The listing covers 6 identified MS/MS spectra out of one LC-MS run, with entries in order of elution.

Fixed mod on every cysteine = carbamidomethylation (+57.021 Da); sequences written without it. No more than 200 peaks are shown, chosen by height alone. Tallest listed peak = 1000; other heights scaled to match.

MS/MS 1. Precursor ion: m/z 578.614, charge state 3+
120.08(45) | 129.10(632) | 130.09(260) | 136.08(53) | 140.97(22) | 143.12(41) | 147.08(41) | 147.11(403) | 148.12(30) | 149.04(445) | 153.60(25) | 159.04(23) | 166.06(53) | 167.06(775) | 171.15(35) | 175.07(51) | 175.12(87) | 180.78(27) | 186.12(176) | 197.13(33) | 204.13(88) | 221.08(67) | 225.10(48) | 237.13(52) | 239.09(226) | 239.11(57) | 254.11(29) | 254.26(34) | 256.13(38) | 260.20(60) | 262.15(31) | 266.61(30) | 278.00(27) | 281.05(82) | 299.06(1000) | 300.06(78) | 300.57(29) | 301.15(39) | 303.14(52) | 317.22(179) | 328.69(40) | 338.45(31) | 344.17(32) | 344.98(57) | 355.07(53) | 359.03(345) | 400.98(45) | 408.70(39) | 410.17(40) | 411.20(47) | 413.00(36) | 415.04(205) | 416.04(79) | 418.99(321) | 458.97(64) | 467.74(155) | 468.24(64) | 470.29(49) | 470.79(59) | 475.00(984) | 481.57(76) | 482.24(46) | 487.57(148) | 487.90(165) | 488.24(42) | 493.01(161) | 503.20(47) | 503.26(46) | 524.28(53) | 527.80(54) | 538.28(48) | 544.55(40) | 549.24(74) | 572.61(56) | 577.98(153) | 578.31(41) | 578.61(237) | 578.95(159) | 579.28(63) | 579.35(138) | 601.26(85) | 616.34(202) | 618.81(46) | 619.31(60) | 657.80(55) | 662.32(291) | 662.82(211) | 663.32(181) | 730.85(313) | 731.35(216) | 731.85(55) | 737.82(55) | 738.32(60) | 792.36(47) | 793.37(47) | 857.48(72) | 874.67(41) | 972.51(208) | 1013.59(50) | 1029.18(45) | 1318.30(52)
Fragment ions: y1 147.11; y2 260.20; y3 317.22; y11²⁺ 618.81; y12²⁺ 662.32; y13²⁺ 730.85; y13³⁺ 487.57; b2 175.07; b4 411.20; b14²⁺ 737.82; y1-H2O 129.10; y1-NH3 130.09; b3-H2O 256.13; a2 147.08; parent-H2O³⁺ 572.61; parent³⁺ 578.61; immonium Y 136.08; y1+i 148.12; y13³⁺+i 487.90; y13³⁺+2i 488.24; parent³⁺+i 578.95; parent³⁺+2i 579.28; y11²⁺+i 619.31; y12²⁺+i 662.82; y12²⁺+2i 663.32; y13²⁺+i 731.35; y13²⁺+2i 731.85; b14²⁺+i 738.32
Possible peptides:
#1 SSVHSYRGPGMEEGLK (prob. 90%)
Modified residues: none
Intensity explained: 33%
Bonds covered: 7 of 15
Measured neutral mass: 1732.820 Da

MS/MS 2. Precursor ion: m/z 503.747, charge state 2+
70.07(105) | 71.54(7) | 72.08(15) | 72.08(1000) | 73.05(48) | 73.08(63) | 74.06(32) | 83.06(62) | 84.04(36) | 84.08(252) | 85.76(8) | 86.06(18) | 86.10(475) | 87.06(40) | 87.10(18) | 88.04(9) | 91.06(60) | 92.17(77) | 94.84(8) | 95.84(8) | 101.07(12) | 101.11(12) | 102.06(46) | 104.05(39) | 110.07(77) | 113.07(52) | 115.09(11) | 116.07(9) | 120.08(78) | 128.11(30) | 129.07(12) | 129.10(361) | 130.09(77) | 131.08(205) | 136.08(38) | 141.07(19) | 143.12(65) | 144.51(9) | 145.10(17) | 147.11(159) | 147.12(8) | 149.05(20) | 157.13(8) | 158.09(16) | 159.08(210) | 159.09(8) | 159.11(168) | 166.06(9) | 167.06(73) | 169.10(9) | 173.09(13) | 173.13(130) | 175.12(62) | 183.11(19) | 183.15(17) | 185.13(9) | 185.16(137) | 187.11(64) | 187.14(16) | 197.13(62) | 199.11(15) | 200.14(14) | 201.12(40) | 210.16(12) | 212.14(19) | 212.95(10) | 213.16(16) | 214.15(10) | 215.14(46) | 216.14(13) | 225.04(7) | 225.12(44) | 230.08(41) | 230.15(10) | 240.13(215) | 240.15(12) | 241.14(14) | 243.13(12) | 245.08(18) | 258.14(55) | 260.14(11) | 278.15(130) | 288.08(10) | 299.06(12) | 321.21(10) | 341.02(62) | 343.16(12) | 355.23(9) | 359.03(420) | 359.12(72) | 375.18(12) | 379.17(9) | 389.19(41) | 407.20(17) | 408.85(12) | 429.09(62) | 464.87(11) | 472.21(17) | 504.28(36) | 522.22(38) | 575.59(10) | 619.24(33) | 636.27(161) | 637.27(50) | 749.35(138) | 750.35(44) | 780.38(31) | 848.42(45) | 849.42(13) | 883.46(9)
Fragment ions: y1 147.11; y2 278.15; y3 407.20; y4 522.22; y5 636.27; y6 749.35; y6²⁺ 375.18; y7 848.42; b2 159.08; b3 258.14; y1-H2O 129.10; y1-NH3 130.09; y2-H2O 260.14; y3-H2O 389.19; y5-NH3 619.24; b2-H2O 141.07; b3-H2O 240.13; a2 131.08; a3 230.15; SV-CO internal 159.11; SV-H2O internal 169.10; VI-CO internal 185.16; SV internal 187.11; VI internal 213.16; ND internal 230.08; DE internal 245.08; IND internal 343.16; NDE internal 359.12; INDE internal 472.21; immonium V 72.08; immonium E-H2O 84.04; immonium K-NH3 84.08; immonium L/I 86.10; immonium N 87.06; immonium D 88.04; immonium K 101.11; immonium E 102.06; immonium M 104.05; immonium V+i 73.08; immonium L/I+i 87.10; b3-H2O+i 241.14; y5+i 637.27; y6+i 750.35; y7+i 849.42
Possible peptides:
#1 ASVINDEMK (prob. 99%)
Modified residues: none
Intensity explained: 67%
Bonds covered: 7 of 8
Measured neutral mass: 1005.479 Da

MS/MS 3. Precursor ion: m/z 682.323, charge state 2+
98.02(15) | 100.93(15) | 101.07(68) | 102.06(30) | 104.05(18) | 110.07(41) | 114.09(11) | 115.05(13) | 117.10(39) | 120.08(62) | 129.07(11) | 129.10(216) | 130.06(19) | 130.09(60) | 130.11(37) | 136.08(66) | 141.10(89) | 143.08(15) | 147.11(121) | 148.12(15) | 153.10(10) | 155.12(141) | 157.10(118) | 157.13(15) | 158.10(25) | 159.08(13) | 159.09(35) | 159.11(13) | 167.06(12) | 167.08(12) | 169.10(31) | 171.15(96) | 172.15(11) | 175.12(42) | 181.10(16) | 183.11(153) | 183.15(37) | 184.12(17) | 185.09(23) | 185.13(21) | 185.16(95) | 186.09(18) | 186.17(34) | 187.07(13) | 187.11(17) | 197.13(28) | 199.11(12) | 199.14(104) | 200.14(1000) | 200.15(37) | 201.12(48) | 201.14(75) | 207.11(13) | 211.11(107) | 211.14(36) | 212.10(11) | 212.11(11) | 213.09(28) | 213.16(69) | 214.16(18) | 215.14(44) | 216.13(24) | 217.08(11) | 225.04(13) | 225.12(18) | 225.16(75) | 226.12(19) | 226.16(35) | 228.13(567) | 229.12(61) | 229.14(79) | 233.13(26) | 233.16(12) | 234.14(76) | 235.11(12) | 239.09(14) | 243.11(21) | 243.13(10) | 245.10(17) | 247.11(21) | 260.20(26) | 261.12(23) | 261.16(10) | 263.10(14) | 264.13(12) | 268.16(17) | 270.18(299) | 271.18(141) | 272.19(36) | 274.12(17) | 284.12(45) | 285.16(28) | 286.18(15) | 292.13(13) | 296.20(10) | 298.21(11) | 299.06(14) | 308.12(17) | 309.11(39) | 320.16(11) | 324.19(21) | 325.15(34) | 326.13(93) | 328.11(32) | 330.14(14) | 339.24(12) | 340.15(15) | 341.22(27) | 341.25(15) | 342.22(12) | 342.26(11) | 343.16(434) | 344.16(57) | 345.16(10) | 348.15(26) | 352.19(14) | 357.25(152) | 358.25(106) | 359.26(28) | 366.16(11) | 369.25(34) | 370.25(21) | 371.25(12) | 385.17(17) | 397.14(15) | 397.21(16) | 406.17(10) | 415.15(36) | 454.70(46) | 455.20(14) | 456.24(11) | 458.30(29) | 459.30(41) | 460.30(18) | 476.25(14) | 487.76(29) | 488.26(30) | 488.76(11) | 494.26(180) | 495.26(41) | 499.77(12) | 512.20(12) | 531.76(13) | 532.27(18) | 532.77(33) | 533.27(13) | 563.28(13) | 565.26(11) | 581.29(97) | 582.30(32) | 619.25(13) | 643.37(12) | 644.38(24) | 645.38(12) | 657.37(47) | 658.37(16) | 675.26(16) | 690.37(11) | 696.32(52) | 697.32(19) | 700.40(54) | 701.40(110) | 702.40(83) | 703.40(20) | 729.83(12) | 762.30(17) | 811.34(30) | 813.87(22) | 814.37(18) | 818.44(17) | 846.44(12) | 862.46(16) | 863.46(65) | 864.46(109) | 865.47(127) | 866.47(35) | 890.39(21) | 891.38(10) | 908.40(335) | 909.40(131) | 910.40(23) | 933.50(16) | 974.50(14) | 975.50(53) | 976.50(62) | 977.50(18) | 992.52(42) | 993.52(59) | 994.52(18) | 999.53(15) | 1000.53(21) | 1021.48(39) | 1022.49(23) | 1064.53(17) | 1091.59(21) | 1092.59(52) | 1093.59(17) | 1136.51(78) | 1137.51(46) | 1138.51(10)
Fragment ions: y1 147.11; y2 234.14; y3 397.21; y4 494.26; y5 581.29; y6 696.32; y7 811.34; y8 908.40; y8²⁺ 454.70; y9 1021.48; y10 1136.51; b2 228.13; b3 343.16; b4 456.24; y1-H2O 129.10; y1-NH3 130.09; y2-H2O 216.13; y4-H2O 476.25; y5-H2O 563.28; y6-NH3²⁺ 340.15; y8-H2O 890.39; b2-NH3 211.11; b3-H2O 325.15; b3-NH3 326.13; a2 200.14; SP-CO internal 157.10; SP-H2O internal 167.08; LP-CO internal 183.15; SP internal 185.09; ID-CO internal 201.12; LP internal 211.14; PD internal 213.09; ID internal 229.12; PY-CO internal 233.13; PY internal 261.12; PDD internal 328.11; SPY-H2O internal 330.14; SPY internal 348.15; PDDS internal 415.15; PDDSP internal 512.20; PDDSPY internal 675.26; immonium Y 136.08; y1-H2O+i 130.11; y1+i 148.12; SP-CO internal+i 158.10; a2+i 201.14; b2-NH3+i 212.11; b2+i 229.14; b3+i 344.16; y8²⁺+i 455.20; y4+i 495.26; y5+i 582.30; y6+i 697.32; y8+i 909.40; y8+2i 910.40; y9+i 1022.49; y10+i 1137.51; y10+2i 1138.51
Possible peptides:
#1 NIDLPDDSPYSK (prob. 99%)
Modified residues: none
Intensity explained: 51%
Bonds covered: 10 of 11
Measured neutral mass: 1362.631 Da

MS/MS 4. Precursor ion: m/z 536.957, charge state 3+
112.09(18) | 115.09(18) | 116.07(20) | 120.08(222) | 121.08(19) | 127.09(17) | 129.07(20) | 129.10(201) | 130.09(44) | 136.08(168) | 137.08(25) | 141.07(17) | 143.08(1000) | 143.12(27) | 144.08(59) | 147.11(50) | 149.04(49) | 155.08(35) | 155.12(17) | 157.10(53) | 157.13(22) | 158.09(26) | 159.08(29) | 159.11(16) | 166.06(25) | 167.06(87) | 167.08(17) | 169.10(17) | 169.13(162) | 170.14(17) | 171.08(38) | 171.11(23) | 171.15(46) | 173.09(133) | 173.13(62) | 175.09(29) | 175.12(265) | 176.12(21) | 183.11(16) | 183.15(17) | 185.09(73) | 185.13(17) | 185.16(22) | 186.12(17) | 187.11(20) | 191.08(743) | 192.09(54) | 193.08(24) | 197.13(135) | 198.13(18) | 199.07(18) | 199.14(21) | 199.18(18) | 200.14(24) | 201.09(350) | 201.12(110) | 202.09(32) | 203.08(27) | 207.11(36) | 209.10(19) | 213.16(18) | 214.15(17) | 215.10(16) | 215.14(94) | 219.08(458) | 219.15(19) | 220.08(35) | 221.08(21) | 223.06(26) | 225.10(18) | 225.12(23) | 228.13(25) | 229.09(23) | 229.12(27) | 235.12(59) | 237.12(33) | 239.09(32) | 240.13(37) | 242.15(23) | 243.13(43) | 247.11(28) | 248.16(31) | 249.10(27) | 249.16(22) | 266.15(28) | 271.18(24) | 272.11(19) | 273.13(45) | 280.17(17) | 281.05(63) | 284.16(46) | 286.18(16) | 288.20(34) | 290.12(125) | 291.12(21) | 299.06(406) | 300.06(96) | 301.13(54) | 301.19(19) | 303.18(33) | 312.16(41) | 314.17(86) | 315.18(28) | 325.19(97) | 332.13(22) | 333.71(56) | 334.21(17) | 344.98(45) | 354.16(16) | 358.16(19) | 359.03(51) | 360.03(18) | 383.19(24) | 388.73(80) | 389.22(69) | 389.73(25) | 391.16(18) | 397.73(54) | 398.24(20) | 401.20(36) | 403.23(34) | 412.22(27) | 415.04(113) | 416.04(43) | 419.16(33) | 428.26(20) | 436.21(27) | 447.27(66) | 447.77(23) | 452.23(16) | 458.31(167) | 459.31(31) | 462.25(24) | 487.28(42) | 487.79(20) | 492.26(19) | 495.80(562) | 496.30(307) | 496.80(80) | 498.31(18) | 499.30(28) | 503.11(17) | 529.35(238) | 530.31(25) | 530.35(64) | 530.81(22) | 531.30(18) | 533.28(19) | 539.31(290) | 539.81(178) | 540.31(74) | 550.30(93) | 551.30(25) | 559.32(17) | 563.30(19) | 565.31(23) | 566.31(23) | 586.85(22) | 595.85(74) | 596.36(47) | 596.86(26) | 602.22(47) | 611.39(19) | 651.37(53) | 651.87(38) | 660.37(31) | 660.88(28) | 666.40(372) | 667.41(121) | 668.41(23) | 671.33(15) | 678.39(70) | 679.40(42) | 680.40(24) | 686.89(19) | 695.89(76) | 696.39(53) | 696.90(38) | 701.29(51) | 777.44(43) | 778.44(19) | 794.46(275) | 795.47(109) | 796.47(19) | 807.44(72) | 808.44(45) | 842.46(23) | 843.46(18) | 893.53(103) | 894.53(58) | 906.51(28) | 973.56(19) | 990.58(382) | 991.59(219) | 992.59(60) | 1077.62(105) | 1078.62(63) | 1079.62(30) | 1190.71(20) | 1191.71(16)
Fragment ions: y1 175.12; y2 288.20; y4 458.31; y5 529.35; y6 666.40; y6²⁺ 333.71; y7 794.46; y7²⁺ 397.73; y8 893.53; y8²⁺ 447.27; y9 990.58; y9²⁺ 495.80; y10 1077.62; y10²⁺ 539.31; y11 1190.71; y11²⁺ 595.85; y12²⁺ 660.37; y13²⁺ 695.89; b2 219.08; b3 290.12; b4 419.16; y1-NH3 158.09; y2-NH3 271.18; y7-NH3 777.44; y7-NH3²⁺ 389.22; y9-NH3 973.56; y9-NH3²⁺ 487.28; y10-H2O²⁺ 530.31; y11-H2O²⁺ 586.85; y12-H2O²⁺ 651.37; y13-H2O²⁺ 686.89; b3-H2O 272.11; a2 191.08; a4 391.16; AG internal 129.07; GL-CO internal 143.12; SP-CO internal 157.10; SP-H2O internal 167.08; PV-CO internal 169.13; GL internal 171.11; AE-CO internal 173.09; LS-CO internal 173.13; MA-CO internal 175.09; LS-H2O internal 183.11; SP internal 185.09; PV internal 197.13; VQ-CO internal 200.14; AE internal 201.09; LS internal 201.12; MA internal 203.08; HA internal 209.10; EL-CO internal 215.14; EL-H2O internal 225.12; VQ internal 228.13; AGL internal 242.15; EL internal 243.13; SPV-H2O internal 266.15; SPV internal 284.16; AEL internal 314.17; PVQ internal 325.19; MAE internal 332.13; AELS internal 401.20; SPVQ internal 412.22; PVQH internal 462.25; PVQHA internal 533.28; immonium R-NH3 112.09; PV-CO internal+i 170.14; y1+i 176.12; a2+i 192.09; PV internal+i 198.13; AE internal+i 202.09; b2+i 220.08; b3+i 291.12; AEL internal+i 315.18; y6²⁺+i 334.21; y7²⁺+i 398.24; y8²⁺+i 447.77; y4+i 459.31; y9-NH3²⁺+i 487.79; y9²⁺+i 496.30; y9²⁺+2i 496.80; y5+i 530.35; y10-H2O²⁺+i 530.81; y10-H2O²⁺+2i 531.30; y10²⁺+i 539.81; y10²⁺+2i 540.31; y11²⁺+i 596.36; y11²⁺+2i 596.86; y12-H2O²⁺+i 651.87; y12²⁺+i 660.88; y6+i 667.41; y6+2i 668.41; y13²⁺+i 696.39; y13²⁺+2i 696.90; y7-NH3+i 778.44; y7+i 795.47; y7+2i 796.47; y8+i 894.53; y9+i 991.59; y9+2i 992.59; y10+i 1078.62; y10+2i 1079.62; y11+i 1191.71
Possible peptides:
#1 SMAELSPVQHAGLIR (prob. 99%)
Modified residues: none
Intensity explained: 64%
Bonds covered: 12 of 14
Measured neutral mass: 1607.849 Da

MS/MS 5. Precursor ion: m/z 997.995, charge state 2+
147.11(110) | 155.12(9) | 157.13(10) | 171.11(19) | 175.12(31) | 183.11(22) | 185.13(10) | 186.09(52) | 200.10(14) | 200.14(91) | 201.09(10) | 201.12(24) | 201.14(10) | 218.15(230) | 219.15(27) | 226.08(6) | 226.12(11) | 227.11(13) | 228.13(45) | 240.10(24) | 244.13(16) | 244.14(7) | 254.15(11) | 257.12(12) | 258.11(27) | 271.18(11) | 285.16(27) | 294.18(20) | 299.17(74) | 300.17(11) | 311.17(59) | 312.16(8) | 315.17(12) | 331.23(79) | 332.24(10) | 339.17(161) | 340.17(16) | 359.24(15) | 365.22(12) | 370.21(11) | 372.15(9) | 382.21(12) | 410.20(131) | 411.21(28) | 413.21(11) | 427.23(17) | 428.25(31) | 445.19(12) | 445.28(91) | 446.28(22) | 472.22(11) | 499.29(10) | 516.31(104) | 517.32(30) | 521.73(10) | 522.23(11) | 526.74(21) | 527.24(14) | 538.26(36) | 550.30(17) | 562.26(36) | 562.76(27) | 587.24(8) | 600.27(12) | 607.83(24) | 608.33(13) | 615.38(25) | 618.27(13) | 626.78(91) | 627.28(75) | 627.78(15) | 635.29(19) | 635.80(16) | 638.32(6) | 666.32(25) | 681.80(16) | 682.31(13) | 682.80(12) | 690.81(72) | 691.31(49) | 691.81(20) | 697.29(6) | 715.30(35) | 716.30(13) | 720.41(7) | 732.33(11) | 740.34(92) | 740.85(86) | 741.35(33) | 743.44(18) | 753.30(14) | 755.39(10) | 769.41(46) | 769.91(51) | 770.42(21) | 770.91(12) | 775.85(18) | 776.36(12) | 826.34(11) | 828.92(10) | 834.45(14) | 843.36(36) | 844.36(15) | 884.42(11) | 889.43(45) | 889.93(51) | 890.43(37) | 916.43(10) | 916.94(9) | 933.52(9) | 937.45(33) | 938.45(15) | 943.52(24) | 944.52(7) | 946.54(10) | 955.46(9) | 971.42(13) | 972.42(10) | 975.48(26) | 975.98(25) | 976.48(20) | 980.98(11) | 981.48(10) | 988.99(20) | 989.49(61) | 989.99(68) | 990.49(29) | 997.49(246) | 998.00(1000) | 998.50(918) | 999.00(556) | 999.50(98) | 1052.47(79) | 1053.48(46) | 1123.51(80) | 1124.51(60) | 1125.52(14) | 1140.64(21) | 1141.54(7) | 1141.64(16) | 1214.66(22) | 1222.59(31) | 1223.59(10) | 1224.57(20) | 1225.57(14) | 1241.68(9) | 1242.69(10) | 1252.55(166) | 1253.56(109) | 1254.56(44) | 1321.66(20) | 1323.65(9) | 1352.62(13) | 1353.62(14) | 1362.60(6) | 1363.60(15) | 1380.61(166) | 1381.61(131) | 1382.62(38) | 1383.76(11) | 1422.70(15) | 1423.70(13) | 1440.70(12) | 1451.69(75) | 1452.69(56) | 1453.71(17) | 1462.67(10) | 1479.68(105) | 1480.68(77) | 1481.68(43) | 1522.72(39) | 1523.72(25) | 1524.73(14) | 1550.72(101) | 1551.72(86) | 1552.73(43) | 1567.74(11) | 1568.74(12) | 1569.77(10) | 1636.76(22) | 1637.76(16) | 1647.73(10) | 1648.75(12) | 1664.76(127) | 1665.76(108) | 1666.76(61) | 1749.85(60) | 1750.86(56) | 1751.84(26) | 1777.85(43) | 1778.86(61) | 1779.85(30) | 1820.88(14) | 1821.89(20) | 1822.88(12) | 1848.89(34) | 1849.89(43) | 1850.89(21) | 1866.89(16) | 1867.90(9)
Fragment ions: y1 147.11; y2 218.15; y3 331.23; y4 445.28; y5 516.31; y6 615.38; y7 743.44; y9 943.52; y11 1214.66; y11²⁺ 607.83; y15²⁺ 828.92; b2 226.08; b3 339.17; b4 410.20; b5 538.26; b6 666.32; b8 937.45; b9 1052.47; b9²⁺ 526.74; b10 1123.51; b10²⁺ 562.26; b11 1252.55; b11²⁺ 626.78; b12 1380.61; b12²⁺ 690.81; b13 1479.68; b13²⁺ 740.34; b14 1550.72; b15 1664.76; b16 1777.85; b16²⁺ 889.43; b17 1848.89; y2-H2O 200.14; y2-NH3 201.12; y4-NH3 428.25; y5-NH3 499.29; y13-NH3 1440.70; b11-NH3²⁺ 618.27; b12-H2O 1362.60; b12-NH3 1363.60; b12-H2O²⁺ 681.80; b15-NH3 1647.73; b17-NH3²⁺ 916.43; a3 311.17; a4 382.21; a11 1224.57; a12 1352.62; a13 1451.69; a14 1522.72; a15 1636.76; a16 1749.85; a17 1820.88; parent-H2O²⁺ 988.99; parent-NH3²⁺ 989.49; parent²⁺ 998.00; LA-CO internal 157.13; VA internal 171.11; LA internal 185.13; AN internal 186.09; AQ internal 200.10; AE internal 201.09; NL internal 228.13; EQ-H2O internal 240.10; QQ internal 257.12; EQ internal 258.11; VAN internal 285.16; NLA internal 299.17; ANIA internal 370.21; QQD internal 372.15; QVAN internal 413.21; NLAQ internal 427.23; RDAE internal 472.22; y2-H2O+i 201.14; y2+i 219.15; NLA internal+i 300.17; y3+i 332.24; b3+i 340.17; b4+i 411.21; y4+i 446.28; y5+i 517.32; b9²⁺+i 527.24; b10²⁺+i 562.76; y11²⁺+i 608.33; b11²⁺+i 627.28; b11²⁺+2i 627.78; b12-H2O²⁺+i 682.31; b12-H2O²⁺+2i 682.80; b12²⁺+i 691.31; b12²⁺+2i 691.81; b13²⁺+i 740.85; b13²⁺+2i 741.35; b16²⁺+i 889.93; b16²⁺+2i 890.43; b17-NH3²⁺+i 916.94; b8+i 938.45; y9+i 944.52; parent-NH3²⁺+i 989.99; parent-NH3²⁺+2i 990.49; parent²⁺+i 998.50; parent²⁺+2i 999.00; parent²⁺+3i 999.50; b9+i 1053.48; b10+i 1124.51; b10+2i 1125.52; a11+i 1225.57; b11+i 1253.56; b11+2i 1254.56; a12+i 1353.62; b12+i 1381.61; b12+2i 1382.62; a13+i 1452.69; b13+i 1480.68; b13+2i 1481.68; a14+i 1523.72; a14+2i 1524.73; b14+i 1551.72; b14+2i 1552.73; a15+i 1637.76; b15-NH3+i 1648.75; b15+i 1665.76; b15+2i 1666.76; a16+i 1750.86; b16+i 1778.86; b16+2i 1779.85; a17+i 1821.89; a17+2i 1822.88; b17+i 1849.89; b17+2i 1850.89
Possible peptides:
#1 (-17.03)-QNLAQQDRDAEQVANIAK (prob. 99%)
Modified residues: cyclisation to pyroglutamate on the N-terminus
Intensity explained: 86%
Bonds covered: 16 of 17
Measured neutral mass: 1993.975 Da

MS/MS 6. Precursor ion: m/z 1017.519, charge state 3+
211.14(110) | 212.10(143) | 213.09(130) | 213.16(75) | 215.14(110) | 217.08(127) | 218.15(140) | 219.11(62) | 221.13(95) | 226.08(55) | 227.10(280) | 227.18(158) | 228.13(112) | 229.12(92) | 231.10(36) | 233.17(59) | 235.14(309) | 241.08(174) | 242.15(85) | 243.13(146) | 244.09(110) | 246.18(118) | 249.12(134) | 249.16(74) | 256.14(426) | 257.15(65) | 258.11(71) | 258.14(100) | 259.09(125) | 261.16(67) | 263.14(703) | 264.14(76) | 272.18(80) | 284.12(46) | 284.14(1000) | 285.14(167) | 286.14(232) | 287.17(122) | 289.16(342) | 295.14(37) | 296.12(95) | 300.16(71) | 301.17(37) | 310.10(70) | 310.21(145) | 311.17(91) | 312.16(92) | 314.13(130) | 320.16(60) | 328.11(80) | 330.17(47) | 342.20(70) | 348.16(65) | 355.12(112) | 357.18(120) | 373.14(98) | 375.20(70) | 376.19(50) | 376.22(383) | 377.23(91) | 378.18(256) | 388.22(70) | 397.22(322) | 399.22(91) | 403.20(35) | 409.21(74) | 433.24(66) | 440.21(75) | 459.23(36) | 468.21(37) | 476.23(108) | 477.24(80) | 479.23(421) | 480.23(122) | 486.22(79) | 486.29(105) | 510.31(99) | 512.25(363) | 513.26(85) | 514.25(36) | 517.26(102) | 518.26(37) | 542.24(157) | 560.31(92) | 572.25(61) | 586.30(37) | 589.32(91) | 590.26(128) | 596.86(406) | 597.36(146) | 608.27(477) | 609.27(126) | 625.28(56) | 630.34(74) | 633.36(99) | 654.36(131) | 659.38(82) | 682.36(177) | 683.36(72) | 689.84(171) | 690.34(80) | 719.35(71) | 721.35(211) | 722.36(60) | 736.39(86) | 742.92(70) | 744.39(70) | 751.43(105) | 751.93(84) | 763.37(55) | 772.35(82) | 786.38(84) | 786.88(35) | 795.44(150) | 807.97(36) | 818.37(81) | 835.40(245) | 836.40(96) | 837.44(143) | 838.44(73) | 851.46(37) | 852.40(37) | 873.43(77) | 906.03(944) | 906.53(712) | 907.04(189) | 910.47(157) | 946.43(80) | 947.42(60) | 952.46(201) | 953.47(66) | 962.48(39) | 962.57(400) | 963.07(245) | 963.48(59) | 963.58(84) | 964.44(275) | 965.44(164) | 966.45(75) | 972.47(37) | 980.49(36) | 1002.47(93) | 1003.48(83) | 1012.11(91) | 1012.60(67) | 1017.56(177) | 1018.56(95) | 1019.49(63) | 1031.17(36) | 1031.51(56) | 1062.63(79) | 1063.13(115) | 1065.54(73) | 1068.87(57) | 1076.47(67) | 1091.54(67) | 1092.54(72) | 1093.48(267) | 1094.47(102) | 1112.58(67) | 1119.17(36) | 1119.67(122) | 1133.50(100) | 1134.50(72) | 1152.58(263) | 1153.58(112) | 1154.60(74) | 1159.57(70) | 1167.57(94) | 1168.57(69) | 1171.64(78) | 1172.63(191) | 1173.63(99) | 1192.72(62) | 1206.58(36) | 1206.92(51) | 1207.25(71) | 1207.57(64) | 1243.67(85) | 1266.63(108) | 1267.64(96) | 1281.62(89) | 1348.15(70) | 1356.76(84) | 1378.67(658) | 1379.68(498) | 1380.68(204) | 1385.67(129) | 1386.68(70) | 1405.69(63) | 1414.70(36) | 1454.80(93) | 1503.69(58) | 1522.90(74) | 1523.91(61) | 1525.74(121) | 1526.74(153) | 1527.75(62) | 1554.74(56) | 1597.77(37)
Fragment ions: y2 246.18; y4 476.23; y5 589.32; y6 736.39; y7 837.44; y8 952.46; y9 1065.54; y10 1152.58; y11 1281.62; y12 1378.67; y12²⁺ 689.84; y13 1525.74; y13²⁺ 763.37; b2 263.14; b3 376.22; b6 633.36; b11 1112.58; y20-H2O²⁺ 1091.54; a2 235.14; b2+i 264.14; b3+i 377.23; y12²⁺+i 690.34; y8+i 953.47; y10+i 1153.58; y12+i 1379.68; y12+2i 1380.68; y13+i 1526.74; y13+2i 1527.75
Possible peptides:
#1 VYILGSAFFGGIQTAFPESLDTFIDDVK (prob. 90%)
Modified residues: none
Intensity explained: 20%
Bonds covered: 15 of 27
Measured neutral mass: 3049.535 Da

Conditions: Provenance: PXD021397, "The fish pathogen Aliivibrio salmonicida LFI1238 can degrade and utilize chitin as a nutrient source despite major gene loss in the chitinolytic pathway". This sample is of Aliivibrio salmonicida LFI1238 origin. Sample details: strain: LFI1238; medium: minimal medium with 1% beta-chitin as sole carbon source; time: mid-exponential phase. The proteins had been digested by trypsin. MS/MS on Q Exactive, fragmentation by HCD.